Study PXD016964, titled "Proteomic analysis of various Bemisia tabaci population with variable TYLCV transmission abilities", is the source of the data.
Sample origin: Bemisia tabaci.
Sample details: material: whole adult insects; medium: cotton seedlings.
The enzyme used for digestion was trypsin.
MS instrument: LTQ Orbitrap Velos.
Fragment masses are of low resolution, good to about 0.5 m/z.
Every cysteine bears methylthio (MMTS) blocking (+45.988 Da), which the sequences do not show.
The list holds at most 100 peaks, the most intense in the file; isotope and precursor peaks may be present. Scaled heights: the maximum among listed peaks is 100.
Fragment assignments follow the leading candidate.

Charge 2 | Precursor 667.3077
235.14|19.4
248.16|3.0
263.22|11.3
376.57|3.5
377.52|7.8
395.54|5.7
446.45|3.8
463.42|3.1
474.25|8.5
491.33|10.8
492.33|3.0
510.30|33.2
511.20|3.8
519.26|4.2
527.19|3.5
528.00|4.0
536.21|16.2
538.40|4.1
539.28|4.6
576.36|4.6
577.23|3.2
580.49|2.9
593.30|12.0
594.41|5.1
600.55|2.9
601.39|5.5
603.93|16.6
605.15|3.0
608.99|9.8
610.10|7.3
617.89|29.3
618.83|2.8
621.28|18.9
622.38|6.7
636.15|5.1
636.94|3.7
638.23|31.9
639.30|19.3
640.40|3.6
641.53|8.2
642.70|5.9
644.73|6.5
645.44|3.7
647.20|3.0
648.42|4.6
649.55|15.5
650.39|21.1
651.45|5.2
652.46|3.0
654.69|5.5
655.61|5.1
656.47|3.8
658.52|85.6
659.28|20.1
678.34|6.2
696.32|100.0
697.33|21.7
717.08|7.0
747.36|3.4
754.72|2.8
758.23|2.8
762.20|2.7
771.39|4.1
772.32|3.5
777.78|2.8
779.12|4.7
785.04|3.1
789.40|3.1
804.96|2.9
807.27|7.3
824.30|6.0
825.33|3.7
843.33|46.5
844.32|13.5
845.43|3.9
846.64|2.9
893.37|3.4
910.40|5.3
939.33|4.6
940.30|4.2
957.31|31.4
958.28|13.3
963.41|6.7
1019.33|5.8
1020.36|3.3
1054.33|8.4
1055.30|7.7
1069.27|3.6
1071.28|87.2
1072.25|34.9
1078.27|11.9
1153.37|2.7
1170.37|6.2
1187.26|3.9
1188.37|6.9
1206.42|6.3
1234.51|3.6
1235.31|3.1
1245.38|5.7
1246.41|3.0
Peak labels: 696.32 is y6; 1071.28 is y9; 658.52 is parent-18^2+; 843.33 is y7; 1072.25 is y9 isotope; 510.30 is y4; 638.23 is b5; 957.31 is y8; 617.89 is y10^2+; 697.33 is y6 isotope; 235.14 is a2; 621.28 is b5-17 or y5-18; 536.21 is y9^2+; 844.32 is y7 isotope; 958.28 is y8 isotope; 263.22 is b2; 491.33 is b4; 608.99 is y10-18^2+; 474.25 is b4-17; 1054.33 is y9-17; 807.27 is b7-17; 824.30 is b7; 511.20 is y4 isotope; 1234.51 is y10; 248.16 is y2
Best match: VYNNFGEDFTK
P(correct): 0.99
Other candidates: none in contention
Mods: none
Elemental formula: C61H84N14O20
Calculated mass: 1332.5986 Da
Error: +1.7 ppm
Explained intensity: 61%
Protein: non-specific serine/threonine protein kinase (BEMITA_LOCUS3582, A0A9P0G4C6)
Protein positions: 3884-3894
Organism: Bemisia tabaci
Measured neutral mass: 1332.601 Da
Residues whose order the peaks leave open: G6-E7, D8-F9, T10-K11